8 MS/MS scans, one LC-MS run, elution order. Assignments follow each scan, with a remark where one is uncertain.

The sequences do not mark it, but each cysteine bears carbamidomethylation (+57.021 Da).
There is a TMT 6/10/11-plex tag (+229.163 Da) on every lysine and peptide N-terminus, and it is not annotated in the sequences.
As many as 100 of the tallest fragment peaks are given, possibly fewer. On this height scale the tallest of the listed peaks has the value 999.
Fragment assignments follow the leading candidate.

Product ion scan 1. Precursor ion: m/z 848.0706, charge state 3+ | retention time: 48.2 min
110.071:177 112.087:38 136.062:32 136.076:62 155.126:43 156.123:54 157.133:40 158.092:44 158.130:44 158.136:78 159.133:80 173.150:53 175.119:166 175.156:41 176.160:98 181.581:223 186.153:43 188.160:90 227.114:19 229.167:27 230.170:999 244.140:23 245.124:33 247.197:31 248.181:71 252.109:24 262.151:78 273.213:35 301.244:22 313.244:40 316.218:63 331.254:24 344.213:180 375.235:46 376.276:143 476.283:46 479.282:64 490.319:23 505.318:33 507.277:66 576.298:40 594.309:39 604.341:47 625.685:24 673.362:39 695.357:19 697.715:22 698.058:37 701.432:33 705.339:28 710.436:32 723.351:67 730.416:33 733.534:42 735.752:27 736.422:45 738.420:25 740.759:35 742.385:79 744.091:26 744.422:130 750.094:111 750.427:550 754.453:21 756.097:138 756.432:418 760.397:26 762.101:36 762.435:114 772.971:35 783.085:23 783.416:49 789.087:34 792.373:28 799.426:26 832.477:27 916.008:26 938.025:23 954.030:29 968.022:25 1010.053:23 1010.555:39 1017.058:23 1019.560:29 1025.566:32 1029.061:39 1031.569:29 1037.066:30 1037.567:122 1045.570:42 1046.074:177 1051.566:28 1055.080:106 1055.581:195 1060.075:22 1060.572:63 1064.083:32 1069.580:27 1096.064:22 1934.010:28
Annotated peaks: cleaved tag at 230.170 | b1 at 344.213 | y1 at 175.119 | y2 at 262.151 | b4 at 723.351 | b2 at 507.277 | a2 at 479.282 | a1 at 316.218 | imm(Y) at 136.076 | y5 at 604.341 | y4 at 476.283 | y3 at 375.235 | y1-NH3 at 158.092 | b3-H2O at 576.298 | y6-H3PO4 at 673.362 | b3 at 594.309 | imm(R-NH3) at 112.087 | y2-NH3 at 245.124 | b5-H3PO4 at 792.373 | b4-H2O at 705.339 | y2-H2O at 244.140 | a4 at 695.357
Sequence: NYSES(+79.97)KKS(+79.97)S(+79.97)QTISR, secure, 98%
Intensity explained: 31%
From protein: Protein CINCH (PF3D7_0407800, Q9U0K8)
Organism: Plasmodium falciparum

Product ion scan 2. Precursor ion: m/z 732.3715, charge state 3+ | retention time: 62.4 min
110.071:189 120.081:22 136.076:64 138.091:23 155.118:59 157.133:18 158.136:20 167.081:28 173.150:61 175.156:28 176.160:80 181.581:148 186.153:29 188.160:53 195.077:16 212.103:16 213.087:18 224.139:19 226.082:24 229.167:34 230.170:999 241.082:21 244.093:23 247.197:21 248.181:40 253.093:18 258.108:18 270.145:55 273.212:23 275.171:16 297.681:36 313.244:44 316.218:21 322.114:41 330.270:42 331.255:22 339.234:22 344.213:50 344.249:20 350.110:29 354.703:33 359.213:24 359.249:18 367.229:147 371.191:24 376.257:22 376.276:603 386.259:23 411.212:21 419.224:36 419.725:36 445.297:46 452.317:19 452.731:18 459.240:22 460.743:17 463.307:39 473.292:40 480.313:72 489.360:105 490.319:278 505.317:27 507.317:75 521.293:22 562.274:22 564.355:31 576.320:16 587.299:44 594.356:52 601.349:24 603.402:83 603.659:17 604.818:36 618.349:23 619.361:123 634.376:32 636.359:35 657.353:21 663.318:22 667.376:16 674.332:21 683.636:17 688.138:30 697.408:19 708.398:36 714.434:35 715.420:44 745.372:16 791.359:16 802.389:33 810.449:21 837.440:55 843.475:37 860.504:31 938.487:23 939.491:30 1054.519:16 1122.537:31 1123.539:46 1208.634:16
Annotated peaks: cleaved tag at 230.170 | y1 at 376.276 | imm(H) at 110.071 | b1 at 367.229 | y2 at 489.360 | y3 at 603.402 | b2 at 480.313 | b5 at 837.440 | b3 at 594.356 | b8-H3PO4 13C at 1123.539 | y4-NH3 at 715.420 | y5-NH3 at 843.475 | b4 at 708.398 | b5++ 13C at 419.725 | b5++ at 419.224 | b3++ at 297.681 | y4-H2O at 714.434 | b4++ at 354.703 | b8-H3PO4 at 1122.537 | y5 at 860.504 | b6 13C at 939.491 | int IQE at 371.191 | b6 at 938.487 | a1 at 339.234 | a2 at 452.317 | y1-NH3 at 359.249 | b6-H2O++ at 460.743
Sequence: HINNETDS(+79.97)IQENLK picked at isotope +2, uncertain, 60% / HINNET(+79.97)DSIQENLK picked at isotope +2, outside chance, 35%
Same sequence; the site is what is uncertain.
From protein: SNARE protein, putative (PF3D7_1320500, C0H5C6)
Organism: Plasmodium falciparum

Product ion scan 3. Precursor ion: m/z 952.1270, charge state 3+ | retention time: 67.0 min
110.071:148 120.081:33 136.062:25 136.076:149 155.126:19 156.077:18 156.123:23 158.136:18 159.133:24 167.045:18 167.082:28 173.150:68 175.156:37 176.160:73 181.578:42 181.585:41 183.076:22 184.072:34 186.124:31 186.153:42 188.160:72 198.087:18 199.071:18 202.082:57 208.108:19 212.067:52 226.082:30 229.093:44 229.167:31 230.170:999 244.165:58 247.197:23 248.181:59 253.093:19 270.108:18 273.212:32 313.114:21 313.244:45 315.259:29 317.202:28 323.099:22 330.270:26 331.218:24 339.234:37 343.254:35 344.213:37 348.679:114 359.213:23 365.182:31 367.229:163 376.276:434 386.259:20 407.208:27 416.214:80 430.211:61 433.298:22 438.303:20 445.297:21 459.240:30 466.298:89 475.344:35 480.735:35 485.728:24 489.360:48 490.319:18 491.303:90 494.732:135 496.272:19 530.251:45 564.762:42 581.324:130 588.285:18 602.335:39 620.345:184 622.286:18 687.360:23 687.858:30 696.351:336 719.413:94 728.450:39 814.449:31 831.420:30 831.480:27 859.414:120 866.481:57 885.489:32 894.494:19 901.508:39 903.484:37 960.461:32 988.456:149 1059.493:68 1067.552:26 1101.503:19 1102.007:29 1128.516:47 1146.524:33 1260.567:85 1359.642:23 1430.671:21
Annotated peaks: cleaved tag at 230.170 | y1 at 376.276 | b4 at 696.351 | y3 at 620.345 | b1 at 367.229 | imm(Y) at 136.076 | b6 at 988.456 | imm(H) at 110.071 | b6++ at 494.732 | b3 at 581.324 | b5 at 859.414 | b4++ at 348.679 | y4 at 719.413 | y2 at 491.303 | b2 at 466.298 | b9 at 1260.567 | b7 at 1059.493 | b5++ at 430.211 | int SN at 202.082 | y5 at 866.481 | b8-H2O at 1128.516 | b7++ at 530.251 | int NN at 229.093 | b8-H2O++ at 564.762 | y3-H2O at 602.335 | a1 at 339.234 | int SN-H2O at 184.072 | imm(F) at 120.081 | b8 at 1146.524 | a6 at 960.461 | a5 at 831.420 | y7 at 1067.552 | b6-H2O++ at 485.728 | b10 at 1359.642 | b11 at 1430.671 | a2 at 438.303
Sequence: HVDDYEASNVAQNNNSFVEDK picked at isotope +1, probable, 90%
Intensity explained: 68%
From protein: Uncharacterized protein (PF3D7_1366300, A0A5K1K933)
Organism: Plasmodium falciparum

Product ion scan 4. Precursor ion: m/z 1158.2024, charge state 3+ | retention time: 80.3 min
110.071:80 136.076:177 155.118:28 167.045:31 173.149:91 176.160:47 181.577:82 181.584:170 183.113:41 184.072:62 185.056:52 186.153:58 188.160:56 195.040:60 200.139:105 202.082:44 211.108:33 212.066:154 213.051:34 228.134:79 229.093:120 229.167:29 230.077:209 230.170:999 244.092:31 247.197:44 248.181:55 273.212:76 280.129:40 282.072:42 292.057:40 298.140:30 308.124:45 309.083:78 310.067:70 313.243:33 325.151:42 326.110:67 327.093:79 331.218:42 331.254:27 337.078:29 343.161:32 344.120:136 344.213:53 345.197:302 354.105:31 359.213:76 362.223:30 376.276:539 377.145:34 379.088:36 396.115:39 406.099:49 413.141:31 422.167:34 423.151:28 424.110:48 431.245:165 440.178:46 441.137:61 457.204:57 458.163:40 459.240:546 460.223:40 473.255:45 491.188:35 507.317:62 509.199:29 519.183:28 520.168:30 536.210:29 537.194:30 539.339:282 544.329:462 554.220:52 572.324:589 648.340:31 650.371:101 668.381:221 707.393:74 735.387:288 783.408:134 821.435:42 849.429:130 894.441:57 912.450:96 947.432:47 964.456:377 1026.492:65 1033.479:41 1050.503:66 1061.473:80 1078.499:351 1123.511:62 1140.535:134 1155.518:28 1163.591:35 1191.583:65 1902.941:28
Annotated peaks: cleaved tag at 230.170 | b3 at 572.324 | b2 at 459.240 | y1 at 376.276 | a3 at 544.329 | b6 at 964.456 | b7 at 1078.499 | b1 at 345.197 | b4 at 735.387 | y2 at 539.339 | y3 at 668.381 | int ND at 230.077 | imm(Y) at 136.076 | a2 at 431.245 | int NDN at 344.120 | y4 at 783.408 | y7 at 1140.535 | b5 at 849.429 | int NN at 229.093 | int NI-CO at 200.139 | y3-H2O at 650.371 | y5 at 912.450 | b7-NH3 at 1061.473 | int NI at 228.134 | a4 at 707.393 | a7 at 1050.503 | b8 at 1191.583 | y6 at 1026.492 | y7-NH3 at 1123.511 | int NDNI at 457.204 | y5-H2O at 894.441 | b6-NH3 at 947.432 | int ND-CO at 202.082 | a5 at 821.435 | int NNDN at 458.163 | a8 at 1163.591 | int DNI at 343.161 | int NE at 244.092
Sequence: DNIYNDNINNDNINNDNINNEDEYK picked at isotope +1, favoured, 80%

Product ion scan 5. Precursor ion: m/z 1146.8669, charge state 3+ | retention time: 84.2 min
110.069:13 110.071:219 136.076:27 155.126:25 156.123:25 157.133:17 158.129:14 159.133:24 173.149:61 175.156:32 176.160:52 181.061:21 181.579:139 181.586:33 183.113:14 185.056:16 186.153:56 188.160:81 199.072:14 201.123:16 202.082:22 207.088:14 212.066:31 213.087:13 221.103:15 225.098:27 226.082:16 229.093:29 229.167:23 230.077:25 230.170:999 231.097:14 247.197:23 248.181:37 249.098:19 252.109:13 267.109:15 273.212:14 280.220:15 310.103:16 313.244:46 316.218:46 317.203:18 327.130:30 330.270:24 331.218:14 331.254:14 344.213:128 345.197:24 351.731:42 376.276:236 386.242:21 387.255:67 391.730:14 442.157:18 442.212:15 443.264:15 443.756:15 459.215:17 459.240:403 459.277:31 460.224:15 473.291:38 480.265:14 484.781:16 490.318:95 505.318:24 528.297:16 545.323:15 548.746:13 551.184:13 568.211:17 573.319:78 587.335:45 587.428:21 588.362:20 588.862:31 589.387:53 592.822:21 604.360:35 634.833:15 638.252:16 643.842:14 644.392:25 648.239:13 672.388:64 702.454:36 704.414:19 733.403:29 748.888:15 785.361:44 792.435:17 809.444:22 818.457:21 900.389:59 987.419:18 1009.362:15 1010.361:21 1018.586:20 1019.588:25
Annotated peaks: cleaved tag at 230.170 | b2 at 459.240 | y1 at 376.276 | imm(H) at 110.071 | b1 at 344.213 | y2 at 490.318 | b6 at 900.389 | y3 at 589.387 | a1 at 316.218 | int DKN at 587.335 | b5 at 785.361 | y2-NH3 at 473.291 | y6++ 13C at 588.862 | int DPN at 327.130 | y5 at 818.457 | y6++ at 588.362 | y4 at 704.414 | int DPND at 442.157 | b7 at 987.419 | a3 at 528.297 | b2-NH3 at 442.212
Sequence: NDPNDDSHNNDVS(+79.97)DWIDKNDVNK picked at isotope +1, favoured, 80% / NDPNDDS(+79.97)HNNDVSDWIDKNDVNK picked at isotope +1, outside chance, 15%
Same sequence; the site is what is uncertain.
From protein: RNA-binding protein, putative (PF3D7_0723900, Q8IBL4)
Organism: Plasmodium falciparum

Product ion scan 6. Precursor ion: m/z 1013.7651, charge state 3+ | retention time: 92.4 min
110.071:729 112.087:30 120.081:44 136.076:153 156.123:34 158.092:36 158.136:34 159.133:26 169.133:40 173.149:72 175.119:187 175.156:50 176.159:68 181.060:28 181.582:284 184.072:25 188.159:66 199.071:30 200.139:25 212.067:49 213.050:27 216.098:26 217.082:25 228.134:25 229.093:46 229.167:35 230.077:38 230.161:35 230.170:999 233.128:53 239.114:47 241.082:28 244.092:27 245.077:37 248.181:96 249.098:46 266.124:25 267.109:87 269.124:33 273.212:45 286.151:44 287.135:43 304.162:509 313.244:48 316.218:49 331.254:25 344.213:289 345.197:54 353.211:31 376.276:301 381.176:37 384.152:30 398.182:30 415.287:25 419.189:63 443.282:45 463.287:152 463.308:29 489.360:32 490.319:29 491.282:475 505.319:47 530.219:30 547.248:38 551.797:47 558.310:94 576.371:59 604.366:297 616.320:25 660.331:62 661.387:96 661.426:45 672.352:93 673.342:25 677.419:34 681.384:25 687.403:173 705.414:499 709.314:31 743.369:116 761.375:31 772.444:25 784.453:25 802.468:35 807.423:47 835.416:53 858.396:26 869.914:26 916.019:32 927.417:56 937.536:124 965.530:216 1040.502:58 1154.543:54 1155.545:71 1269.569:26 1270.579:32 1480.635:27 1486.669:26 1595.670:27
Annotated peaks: cleaved tag at 230.170 | imm(H) at 110.071 | y2 at 304.162 | b4 at 705.414 | b2 at 491.282 | b3 at 604.366 | b1 at 344.213 | b6 at 965.530 | y1 at 175.119 | b4-H2O at 687.403 | imm(Y) at 136.076 | a2 at 463.287 | a6 at 937.536 | y6-H3PO4 at 743.369 | int HE at 267.109 | y3 at 419.189 | y5 at 660.331 | a3 at 576.371 | a1 at 316.218 | b7++ at 551.797 | int HE-CO at 239.114 | int HE-H2O at 249.098 | int NN at 229.093 | imm(F) at 120.081 | y2-H2O at 286.151 | y2-NH3 at 287.135 | int ND at 230.077 | y4 at 547.248 | int DE at 245.077 | y1-NH3 at 158.092 | b5 at 802.468 | a4 at 677.419 | y4-NH3 at 530.219 | imm(R-NH3) at 112.087 | int PYH at 398.182 | int EN at 244.092 | int EN-CO at 216.098 | y7-H3PO4 at 858.396 | int DE-CO at 217.082 | b8++ at 616.320 | int NL-CO at 200.139 | b9++ at 673.342 | int NL at 228.134 | b5-H2O at 784.453
Sequence: NFITPYHENNNDNLS(+79.97)DT(+79.97)LQDER picked at isotope +1, secure, 98%
Intensity explained: 68%
From protein: Uncharacterized protein (PF3D7_0824800, Q8IB82)
Organism: Plasmodium falciparum

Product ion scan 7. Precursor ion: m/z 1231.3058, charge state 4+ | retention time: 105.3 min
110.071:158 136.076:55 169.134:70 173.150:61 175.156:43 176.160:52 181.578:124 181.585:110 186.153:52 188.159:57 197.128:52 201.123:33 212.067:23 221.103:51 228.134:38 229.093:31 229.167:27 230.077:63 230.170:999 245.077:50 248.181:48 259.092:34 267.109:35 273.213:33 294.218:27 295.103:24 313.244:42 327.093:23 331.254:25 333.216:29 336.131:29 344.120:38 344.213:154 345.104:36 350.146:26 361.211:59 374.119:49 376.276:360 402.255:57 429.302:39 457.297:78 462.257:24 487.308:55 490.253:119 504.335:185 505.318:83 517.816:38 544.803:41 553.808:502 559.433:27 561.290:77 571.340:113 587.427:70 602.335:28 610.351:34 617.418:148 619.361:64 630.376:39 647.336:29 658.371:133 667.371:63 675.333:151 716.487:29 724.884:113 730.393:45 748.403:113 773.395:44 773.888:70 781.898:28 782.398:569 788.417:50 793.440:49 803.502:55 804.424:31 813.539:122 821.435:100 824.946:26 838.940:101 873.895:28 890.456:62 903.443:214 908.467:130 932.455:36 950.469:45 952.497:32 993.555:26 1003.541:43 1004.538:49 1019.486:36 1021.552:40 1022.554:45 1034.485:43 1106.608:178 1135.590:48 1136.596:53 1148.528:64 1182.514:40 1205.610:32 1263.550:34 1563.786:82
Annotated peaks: cleaved tag at 230.170 | b10++ at 782.398 | b6++ at 553.808 | y1 at 376.276 | b6 at 1106.608 | imm(H) at 110.071 | b8-H2O++ at 658.371 | y4 at 748.403 | b9++ at 724.884 | b11++ at 838.940 | y2 at 505.318 | b10 at 1563.786 | b10-NH3++ at 773.888 | b1 at 587.427 | y8-H3PO4 at 1148.528 | y3 at 619.361 | b8++ at 667.371 | b3++ at 402.255 | b3 at 803.502 | y2-H2O at 487.308 | y4-H2O at 730.393 | y6 at 950.469 | b10-H2O++ at 773.395 | b6-H2O++ at 544.803 | int NDD at 345.104 | y6-H2O at 932.455 | y7-H3PO4 at 1019.486 | b7++ at 610.351 | y9-H3PO4 at 1263.550 | b13++ at 952.497 | y3-NH3 at 602.335 | a1 at 559.433 | b1++ at 294.218
Sequence: KSETSDINDDLINVDM(+15.99)HEFS(+79.97)NN(+0.98)EKDES(+79.97)SDENEK picked at isotope +1, outside chance, 30% / KSETSDINDDLINVDM(+15.99)HEFS(+79.97)N(+0.98)NEKDES(+79.97)SDENEK picked at isotope +1, outside chance, 25% / KSETSDINDDLINVDM(+15.99)HEFS(+79.97)NNEKDES(+79.97)SDENEK picked at isotope +2, outside chance, 25% / KSETSDINDDLINVDM(+15.99)HEFS(+79.97)NNEKDESS(+79.97)DENEK picked at isotope +2, outside chance, 5%
From protein: GPCR-like receptor SR25 (PF3D7_0713400, Q8IBW3)
Organism: Plasmodium falciparum

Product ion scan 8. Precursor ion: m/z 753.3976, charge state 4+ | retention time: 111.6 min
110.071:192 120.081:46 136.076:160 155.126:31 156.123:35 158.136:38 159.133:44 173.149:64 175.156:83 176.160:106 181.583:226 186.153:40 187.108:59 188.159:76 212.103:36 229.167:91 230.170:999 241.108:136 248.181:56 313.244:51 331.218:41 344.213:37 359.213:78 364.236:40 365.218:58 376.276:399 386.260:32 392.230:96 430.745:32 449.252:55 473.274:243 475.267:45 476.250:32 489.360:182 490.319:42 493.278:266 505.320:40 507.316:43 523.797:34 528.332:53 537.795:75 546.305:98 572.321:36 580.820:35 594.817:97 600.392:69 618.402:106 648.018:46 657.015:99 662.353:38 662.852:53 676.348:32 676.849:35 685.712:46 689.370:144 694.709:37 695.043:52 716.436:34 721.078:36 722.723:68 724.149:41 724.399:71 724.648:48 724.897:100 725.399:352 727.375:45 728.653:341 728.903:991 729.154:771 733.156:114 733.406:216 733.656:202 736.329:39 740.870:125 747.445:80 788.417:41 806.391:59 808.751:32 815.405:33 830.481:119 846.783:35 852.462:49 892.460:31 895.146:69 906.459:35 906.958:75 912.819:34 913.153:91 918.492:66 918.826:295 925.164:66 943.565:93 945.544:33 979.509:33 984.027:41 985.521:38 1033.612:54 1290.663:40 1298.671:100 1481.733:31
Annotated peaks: cleaved tag at 230.170 | precursor-H3PO4++++ 13C at 728.903 | precursor-H3PO4++++ 13C2 at 729.154 | y1 at 376.276 | precursor-H3PO4++++ at 728.653 | b4++ at 473.274 | y2 at 489.360 | imm(Y) at 136.076 | b8++ at 740.870 | y5-H3PO4 at 830.481 | y3 at 618.402 | b10+++ at 657.015 | b6++ at 594.817 | y6-H3PO4 at 943.565 | y4 at 747.445 | b1 at 359.213 | b5++ at 537.795 | y3-H2O at 600.392 | b9++ at 806.391 | y4-H2O++ at 365.218 | b11+++ 13C at 695.043 | y12-H3PO4++ at 984.027 | a1 at 331.218 | b11+++ at 694.709 | b7++ 13C at 676.849 | y8-H3PO4++ at 716.436 | b4 at 945.544 | b7++ at 676.348
Sequence: ENKDENYEMKIT(+79.97)EELK picked at isotope +1, secure, 99%
Intensity explained: 51%
From protein: peptidylprolyl isomerase (PF3D7_0812500, Q8IAW1)
Organism: Plasmodium falciparum

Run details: The sample was sourced from Plasmodium falciparum 3D7. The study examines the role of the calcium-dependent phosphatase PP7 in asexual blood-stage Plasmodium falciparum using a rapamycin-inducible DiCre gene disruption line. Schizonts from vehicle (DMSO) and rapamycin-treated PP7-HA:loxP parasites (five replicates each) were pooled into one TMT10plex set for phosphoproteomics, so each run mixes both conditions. The sample: strain: 3D7 DiCre PP7-HA:loxP; material: schizonts (saponin-lysed parasite pellet); medium: RPMI 1640 with Albumax II in human erythrocytes; extract: SMOAC phosphopeptide enrichment, basic reversed-phase fractionation; tmt channels: vehicle (DMSO) vs rapamycin-induced PP7 disruption, 5 each; fraction: fraction 4. Protease for the digest: trypsin. MS instrument: Orbitrap Eclipse | fragmentation: HCD.